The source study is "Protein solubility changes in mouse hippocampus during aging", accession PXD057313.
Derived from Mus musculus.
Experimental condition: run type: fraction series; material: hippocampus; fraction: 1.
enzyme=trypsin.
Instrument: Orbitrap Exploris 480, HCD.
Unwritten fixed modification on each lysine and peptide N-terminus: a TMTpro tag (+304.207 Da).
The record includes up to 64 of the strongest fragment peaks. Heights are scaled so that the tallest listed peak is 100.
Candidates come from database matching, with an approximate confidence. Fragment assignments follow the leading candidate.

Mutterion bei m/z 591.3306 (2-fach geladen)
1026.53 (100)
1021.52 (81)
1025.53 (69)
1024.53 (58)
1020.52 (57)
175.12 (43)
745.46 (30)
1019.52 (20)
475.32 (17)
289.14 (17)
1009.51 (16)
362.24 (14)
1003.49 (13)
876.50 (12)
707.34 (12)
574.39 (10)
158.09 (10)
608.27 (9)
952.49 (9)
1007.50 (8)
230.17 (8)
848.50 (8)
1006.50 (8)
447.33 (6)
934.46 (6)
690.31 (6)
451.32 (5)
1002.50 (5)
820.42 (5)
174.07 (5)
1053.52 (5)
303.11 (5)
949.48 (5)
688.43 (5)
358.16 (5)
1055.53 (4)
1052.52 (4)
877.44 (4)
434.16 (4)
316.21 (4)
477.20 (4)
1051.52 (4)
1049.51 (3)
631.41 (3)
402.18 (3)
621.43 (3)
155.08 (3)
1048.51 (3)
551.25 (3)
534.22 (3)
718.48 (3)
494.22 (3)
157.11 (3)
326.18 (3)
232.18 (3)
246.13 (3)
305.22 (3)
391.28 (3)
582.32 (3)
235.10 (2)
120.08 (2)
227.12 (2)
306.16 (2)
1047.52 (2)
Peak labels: 175.12 y1, 306.16 y2, 494.22 y4, 551.25 y5, 608.27 y6, 707.34 y7, 820.42 y8, 362.24 b1, 475.32 b2, 574.39 b3, 631.41 b4, 688.43 b5, 745.46 b6, 876.50 b7, 157.11 y1-18, 158.09 y1-17, 289.14 y2-17, 477.20 y4-17, 534.22 y5-17, 690.31 y7-17, 447.33 a2, 848.50 a7, 582.32 parent-18^2+, 303.11 internal GGGM, 305.22 tag ion
Putative peptide: GIVGGGMMR
Conf.: 0.99
PTMs: only the fixed ones | Chemical formula: C43[13C]7H89N13[15N]2O13S2 | Theoretical neutral mass: 1180.6381 Da | Cleavages seen: 8 of 8 | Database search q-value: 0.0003 | Precursor neutral mass: 1180.647 Da | Order not shown by the fragments: none